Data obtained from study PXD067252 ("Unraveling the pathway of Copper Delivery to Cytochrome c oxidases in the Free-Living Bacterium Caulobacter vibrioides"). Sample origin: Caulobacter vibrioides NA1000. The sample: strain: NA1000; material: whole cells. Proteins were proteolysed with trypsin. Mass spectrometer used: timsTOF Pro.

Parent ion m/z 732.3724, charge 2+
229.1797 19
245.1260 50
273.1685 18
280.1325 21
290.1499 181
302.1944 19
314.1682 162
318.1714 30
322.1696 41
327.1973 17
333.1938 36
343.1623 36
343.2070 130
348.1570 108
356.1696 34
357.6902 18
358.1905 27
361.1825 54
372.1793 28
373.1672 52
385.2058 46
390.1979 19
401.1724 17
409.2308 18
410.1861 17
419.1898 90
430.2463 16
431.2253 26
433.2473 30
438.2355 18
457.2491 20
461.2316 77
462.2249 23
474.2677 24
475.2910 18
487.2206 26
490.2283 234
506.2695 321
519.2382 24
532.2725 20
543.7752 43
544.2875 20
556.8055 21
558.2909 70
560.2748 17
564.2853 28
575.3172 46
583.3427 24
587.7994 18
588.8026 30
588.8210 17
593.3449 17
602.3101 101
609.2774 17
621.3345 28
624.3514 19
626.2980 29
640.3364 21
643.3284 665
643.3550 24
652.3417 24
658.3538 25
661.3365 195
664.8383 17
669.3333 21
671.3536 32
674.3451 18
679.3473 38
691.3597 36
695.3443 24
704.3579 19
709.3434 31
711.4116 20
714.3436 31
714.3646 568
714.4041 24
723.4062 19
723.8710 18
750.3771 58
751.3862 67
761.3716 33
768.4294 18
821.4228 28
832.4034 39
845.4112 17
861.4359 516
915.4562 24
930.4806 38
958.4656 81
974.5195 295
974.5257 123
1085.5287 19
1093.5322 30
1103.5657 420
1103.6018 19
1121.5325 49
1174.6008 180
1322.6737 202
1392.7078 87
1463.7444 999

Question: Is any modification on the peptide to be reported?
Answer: The answer is no.

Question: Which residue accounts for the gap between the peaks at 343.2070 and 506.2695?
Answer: Gap: 163.0625 | Match: tyrosine (Y) | Residue mass: 163.0633

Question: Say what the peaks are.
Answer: 343.2070 (y3 +APR) | 506.2695 (y4 +Y) | 643.3284 (y5 +H) | 714.3646 (y6 +A) | 357.6902 (y6++) | 861.4359 (y7 +F) | 431.2253 (y7++) | 974.5195 (y8 +L) | 1103.5657 (y9 +E) | 1174.6008 (y10 +A) | 587.7994 (y10++) | 661.3365 (y11++ +F) | 1392.7078 (y12 +A) | 290.1499 (b3 +AAF) | 361.1825 (b4 +A) | 490.2283 (b5 +E) | 750.3771 (b7 +LF) | 821.4228 (b8 +A) | 958.4656 (b9 +H) | 1121.5325 (b10 +Y) | 626.2980 (y5-NH3) | 543.7752 (y9-NH3++) | 652.3417 (y11-H2O++) | 333.1938 (a4) | 930.4806 (a9) | 723.8710 (parent-NH3++) | 1463.7444 (parent) | 314.1682 (int AEL) | 348.1570 (int FAE) | 356.1696 (int FAH) | 419.1898 (int AFAE)

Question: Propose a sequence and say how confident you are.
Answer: AAFAELFAHYAPR
How sure: 99%

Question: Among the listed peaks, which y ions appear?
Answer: y3, y4, y5, y6, y7, y8, y9, y10, y11 and y12.

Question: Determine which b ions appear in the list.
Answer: b3, b4, b5, b7, b8, b9 and b10.

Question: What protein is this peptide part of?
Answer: RNA polymerase sigma factor (CCNA_00685, A0A0H3C7K2), residues 40 to 52.

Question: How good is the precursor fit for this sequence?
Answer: Expected m/z 732.3751; deviation -3.7 ppm.